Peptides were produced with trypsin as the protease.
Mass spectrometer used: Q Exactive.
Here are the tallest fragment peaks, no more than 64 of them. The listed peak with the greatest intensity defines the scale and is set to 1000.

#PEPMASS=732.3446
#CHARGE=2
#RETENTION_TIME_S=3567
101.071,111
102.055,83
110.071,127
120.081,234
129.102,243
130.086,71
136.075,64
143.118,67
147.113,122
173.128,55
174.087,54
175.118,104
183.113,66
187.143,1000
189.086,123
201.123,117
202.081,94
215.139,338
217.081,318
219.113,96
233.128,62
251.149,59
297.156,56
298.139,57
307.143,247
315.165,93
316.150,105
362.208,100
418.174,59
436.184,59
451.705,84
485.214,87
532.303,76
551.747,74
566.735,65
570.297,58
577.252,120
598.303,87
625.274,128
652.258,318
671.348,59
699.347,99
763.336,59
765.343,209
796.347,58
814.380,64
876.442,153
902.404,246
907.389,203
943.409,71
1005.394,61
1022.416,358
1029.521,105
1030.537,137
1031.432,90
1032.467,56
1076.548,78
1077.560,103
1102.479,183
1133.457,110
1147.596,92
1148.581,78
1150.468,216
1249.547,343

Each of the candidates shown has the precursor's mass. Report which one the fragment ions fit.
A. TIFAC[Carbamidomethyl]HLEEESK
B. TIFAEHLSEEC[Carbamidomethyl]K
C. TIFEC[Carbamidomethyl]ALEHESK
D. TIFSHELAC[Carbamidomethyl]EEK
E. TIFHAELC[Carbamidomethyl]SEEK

B (TIFAEHLSEEC[Carbamidomethyl]K).

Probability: 99%
Fragment ions: 102.055 imm E, 110.071 imm H, 120.081 imm F, 129.102 y1-H2O, 130.086 y1-NH3, 147.113 y1, 173.128 internal LS-CO, 183.113 internal LS-H2O, 187.143 a2, 189.086 internal SE-CO, 201.123 internal LS, 215.139 b2, 217.081 internal SE, 219.113 internal FA, 251.149 internal HL, 307.143 y2, 362.208 b3, 418.174 y3-H2O, 436.184 y3, 451.705 y7 2+, 485.214 internal FAEH, 551.747 y9 2+, 625.274 y10 2+, 652.258 y5, 671.348 a6, 699.347 b6, 765.343 y6, 902.404 y7, 1031.432 y8, 1102.479 y9, 1249.547 y10